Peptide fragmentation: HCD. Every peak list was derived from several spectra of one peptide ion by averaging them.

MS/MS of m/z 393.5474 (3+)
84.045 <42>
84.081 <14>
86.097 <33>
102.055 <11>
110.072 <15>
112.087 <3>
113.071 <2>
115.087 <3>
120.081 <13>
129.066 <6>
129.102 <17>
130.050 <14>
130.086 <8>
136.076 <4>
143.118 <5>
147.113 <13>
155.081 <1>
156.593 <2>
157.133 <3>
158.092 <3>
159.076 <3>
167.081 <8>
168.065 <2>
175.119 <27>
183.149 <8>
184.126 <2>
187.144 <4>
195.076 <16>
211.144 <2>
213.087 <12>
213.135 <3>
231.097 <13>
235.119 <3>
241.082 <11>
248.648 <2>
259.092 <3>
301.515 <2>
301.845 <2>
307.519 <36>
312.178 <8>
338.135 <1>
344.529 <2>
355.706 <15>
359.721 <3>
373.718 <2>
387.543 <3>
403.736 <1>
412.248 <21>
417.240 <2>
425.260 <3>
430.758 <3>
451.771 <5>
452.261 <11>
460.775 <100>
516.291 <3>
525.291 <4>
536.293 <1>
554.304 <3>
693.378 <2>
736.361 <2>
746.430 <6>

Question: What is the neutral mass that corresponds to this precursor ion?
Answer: With 1.00728 as the proton mass, (m/z − 1.00728) × 3 = 1177.620 Da.

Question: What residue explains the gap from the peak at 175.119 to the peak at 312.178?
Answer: The gap equals 137.059 and corresponds to histidine (H), which has a residue mass of 137.059.

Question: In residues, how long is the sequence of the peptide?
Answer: 9 residues.

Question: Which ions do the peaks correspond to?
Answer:
175.119  y1 +R
312.178  y2 +H
156.593  y2^2
425.260  y3 +L
213.135  y3^2
554.304  y4 +E
355.706  y5^2 +R
412.248  y6^2 +I
460.775  y7^2 +P
307.519  y7^3
525.291  y8^2 +E
259.092  b2 +EE
158.092  y1-17
536.293  y4-18
693.378  y5-17
403.736  y6-17^2
451.771  y7-18^2
452.261  y7-17^2
516.291  y8-18^2
241.082  b2-18
338.135  b3-18
736.361  b6-18
102.055  a1
231.097  a2
387.543  precursor-18^3
183.149  int(PI-28)
211.144  int(PI)
746.430  int(PIRELH)
84.045  imm E-18
86.097  imm L/I
110.072  imm H
112.087  imm R-17

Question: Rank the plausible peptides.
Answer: EEPIRELHR - 99%